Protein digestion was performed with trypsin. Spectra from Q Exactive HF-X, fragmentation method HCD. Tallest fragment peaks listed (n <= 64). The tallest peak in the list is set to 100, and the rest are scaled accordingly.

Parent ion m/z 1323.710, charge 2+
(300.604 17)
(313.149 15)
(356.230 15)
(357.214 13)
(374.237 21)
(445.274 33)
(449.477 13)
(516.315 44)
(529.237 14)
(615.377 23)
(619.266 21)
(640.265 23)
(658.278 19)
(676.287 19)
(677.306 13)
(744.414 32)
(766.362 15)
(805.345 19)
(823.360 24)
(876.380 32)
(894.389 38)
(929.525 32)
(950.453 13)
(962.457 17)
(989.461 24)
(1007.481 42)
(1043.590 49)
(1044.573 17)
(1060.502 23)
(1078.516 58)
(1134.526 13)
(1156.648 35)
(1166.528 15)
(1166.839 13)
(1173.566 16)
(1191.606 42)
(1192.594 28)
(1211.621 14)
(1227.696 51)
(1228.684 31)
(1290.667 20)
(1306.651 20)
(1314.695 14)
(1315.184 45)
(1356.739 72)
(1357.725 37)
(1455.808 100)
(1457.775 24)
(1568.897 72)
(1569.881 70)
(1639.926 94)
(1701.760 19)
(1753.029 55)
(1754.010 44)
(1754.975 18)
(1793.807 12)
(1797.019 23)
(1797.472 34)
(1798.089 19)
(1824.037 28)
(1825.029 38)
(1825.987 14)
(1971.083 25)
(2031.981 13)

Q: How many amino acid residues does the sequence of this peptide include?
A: The peptide is 26 residues long.

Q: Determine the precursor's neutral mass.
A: 2645.405 Da, where the mass equals 2 times (m/z − 1.00728).

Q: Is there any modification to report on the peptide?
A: No, none.

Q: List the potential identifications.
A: GPGTSFEFALAIVEALNGKEVAAQVK, confident

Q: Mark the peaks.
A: [(374.237, "y3"), (445.274, "y4"), (516.315, "y5"), (615.377, "y6"), (744.414, "y7"), (929.525, "y9"), (1043.590, "y10"), (1156.648, "y11"), (1227.696, "y12"), (1356.739, "y13"), (1455.808, "y14"), (1568.897, "y15"), (1639.926, "y16"), (1753.029, "y17"), (1824.037, "y18"), (1971.083, "y19"), (313.149, "b4"), (676.287, "b7"), (823.360, "b8"), (894.389, "b9"), (1007.481, "b10"), (1078.516, "b11"), (1191.606, "b12"), (1290.667, "b13"), (357.214, "y3-NH3"), (529.237, "b6-H2O"), (658.278, "b7-H2O"), (805.345, "b8-H2O"), (876.380, "b9-H2O"), (989.461, "b10-H2O"), (1060.502, "b11-H2O"), (1173.566, "b12-H2O"), (1192.594, "b24-NH3(2+)"), (1314.695, "precursor-H2O(2+)"), (1315.184, "precursor-NH3(2+)"), (619.266, "PGTSFE internal"), (1825.029, "y18+i")]

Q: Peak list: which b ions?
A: b4, b7, b8, b9, b10, b11, b12 and b13.

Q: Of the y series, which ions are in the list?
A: y3, y4, y5, y6, y7, y9, y10, y11, y12, y13, y14, y15, y16, y17, y18 and y19.

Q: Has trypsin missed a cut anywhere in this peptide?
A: 1 missed, following K19.